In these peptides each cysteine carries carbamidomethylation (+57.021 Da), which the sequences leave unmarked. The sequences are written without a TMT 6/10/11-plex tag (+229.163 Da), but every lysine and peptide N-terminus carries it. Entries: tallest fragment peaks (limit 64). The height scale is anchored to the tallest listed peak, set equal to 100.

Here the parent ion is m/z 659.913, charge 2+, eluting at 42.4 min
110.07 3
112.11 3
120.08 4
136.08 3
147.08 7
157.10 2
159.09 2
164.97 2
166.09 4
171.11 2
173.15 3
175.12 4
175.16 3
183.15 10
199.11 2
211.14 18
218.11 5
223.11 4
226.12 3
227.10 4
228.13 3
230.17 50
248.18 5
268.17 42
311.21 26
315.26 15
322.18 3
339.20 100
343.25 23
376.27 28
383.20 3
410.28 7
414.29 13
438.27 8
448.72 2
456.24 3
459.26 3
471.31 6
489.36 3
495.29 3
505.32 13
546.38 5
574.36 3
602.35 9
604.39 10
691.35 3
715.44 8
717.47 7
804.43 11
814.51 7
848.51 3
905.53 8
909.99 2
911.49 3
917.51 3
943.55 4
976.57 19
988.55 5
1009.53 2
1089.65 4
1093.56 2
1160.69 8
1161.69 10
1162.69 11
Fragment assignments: tag ion (230.17) | a1 (315.26) | b1 (343.25) | y1 (376.27) | b2 (414.29) | b3 (471.31) | y2 (505.32) | a4 (574.36) | b4 (602.35) | y3 (604.39) | b5 (715.44) | y4 (717.47) | b6 (814.51) | y5 (848.51) | y6 (905.53) | b7 (943.55) | y7 (976.57)
Best hit: IAGMLVEK
Assignment confidence: near certain, 99%
Chemical formula: C54[13C]8H109N11[15N]2O15S; Theoretical neutral mass: 1317.8096 Da; Protein match: Divalent-cation tolerance protein CutA (DQK91_09385, A0A6P1ZGH3); Residues: 19-26; Taxon: Oceanidesulfovibrio marinus; Residues the ladder does not order: none

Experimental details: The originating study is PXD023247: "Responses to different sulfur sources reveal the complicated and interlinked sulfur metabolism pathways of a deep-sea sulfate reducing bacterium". Source organism: Oceanidesulfovibrio marinus. Conditions of this sample: run type: fraction series; strain: CS1; material: cells. Peptides were produced with trypsin as the protease. Peptides were fragmented with HCD and the spectra were recorded on Q Exactive Plus.